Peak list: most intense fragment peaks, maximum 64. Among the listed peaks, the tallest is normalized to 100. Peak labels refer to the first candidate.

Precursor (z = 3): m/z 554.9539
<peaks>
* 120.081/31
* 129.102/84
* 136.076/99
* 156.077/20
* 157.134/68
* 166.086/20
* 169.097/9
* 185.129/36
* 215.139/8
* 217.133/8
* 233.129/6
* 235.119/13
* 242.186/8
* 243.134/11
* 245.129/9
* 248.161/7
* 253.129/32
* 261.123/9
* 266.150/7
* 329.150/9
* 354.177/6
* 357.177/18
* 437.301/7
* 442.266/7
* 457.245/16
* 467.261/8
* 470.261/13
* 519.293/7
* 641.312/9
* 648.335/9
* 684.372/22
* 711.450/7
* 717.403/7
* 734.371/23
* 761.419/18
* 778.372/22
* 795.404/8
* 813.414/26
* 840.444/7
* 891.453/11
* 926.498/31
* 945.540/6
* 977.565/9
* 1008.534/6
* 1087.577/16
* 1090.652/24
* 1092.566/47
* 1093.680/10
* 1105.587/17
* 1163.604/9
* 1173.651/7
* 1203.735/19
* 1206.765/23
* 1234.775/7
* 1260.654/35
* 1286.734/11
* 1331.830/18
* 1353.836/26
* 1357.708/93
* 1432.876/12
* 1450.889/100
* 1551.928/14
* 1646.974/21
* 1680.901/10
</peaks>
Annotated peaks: F immonium 120.081, Y immonium 136.076, y1 156.077, y2-H2O 235.119, y2 253.129, internal PPA 266.150, y3 354.177, y4 467.261, internal PPAPFM 641.312, y6 717.403, y9 1092.566, y10 1163.604, y11 1260.654, y12 1357.708
Hits: {"AAYPPAPFMHILTPH": 0.99}
PTMs: none
Elemental formula: C80H115N19O18S
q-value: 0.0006
Organism: Homo sapiens
Precursor neutral mass: 1661.840 Da
Stretches of unproven order: A1-Y3, P7-M9, H10-I11
Apparently also in the isolation window: AIIENLKYF (2+), giving y1 166.086, b2 185.129, y2 329.150, y3 457.245, y5 684.372, y6 813.414, y7 926.498, b8 945.540

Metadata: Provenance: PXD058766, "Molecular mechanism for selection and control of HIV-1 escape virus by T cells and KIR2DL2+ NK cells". The study covers Homo sapiens and Human immunodeficiency virus 1. Sample details: strain: CD4.221-C*12:02; material: B lymphoblastoid cells; treatment: HIV-1 NL4-3 PolV472A infection; genotype: virus Pol V472A mutant; time: 3 days post infection; extract: HLA class I peptides (W6/32 immunoprecipitation); fraction: even fraction pool. Protease digestion: not performed. The data come from Q Exactive HF.